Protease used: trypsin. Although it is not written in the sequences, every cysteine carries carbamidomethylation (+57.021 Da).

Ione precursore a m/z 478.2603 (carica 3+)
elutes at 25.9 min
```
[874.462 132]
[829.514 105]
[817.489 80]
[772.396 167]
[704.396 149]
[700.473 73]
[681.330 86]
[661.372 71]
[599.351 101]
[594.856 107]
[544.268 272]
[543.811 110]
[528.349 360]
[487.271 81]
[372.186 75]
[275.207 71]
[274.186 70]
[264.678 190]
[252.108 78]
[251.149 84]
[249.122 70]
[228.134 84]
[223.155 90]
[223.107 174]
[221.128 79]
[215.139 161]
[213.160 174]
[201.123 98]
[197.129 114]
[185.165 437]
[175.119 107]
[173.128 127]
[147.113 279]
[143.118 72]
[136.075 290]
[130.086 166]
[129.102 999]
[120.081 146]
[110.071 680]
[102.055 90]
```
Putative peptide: KYTFLVHPDANK, 90%
Mods: none; Elemental formula: C67H101N17O18; Theoretical neutral mass: 1431.7510 Da; Backbone bonds with an ion: 3 of 11; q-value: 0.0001
Fragment assignments:
129.102	y(1)-H2O
110.071	imm H
136.075	imm Y
147.113	y(1)
544.268	y(5)
130.086	y(1)-NH3
120.081	imm F
681.330	y(6)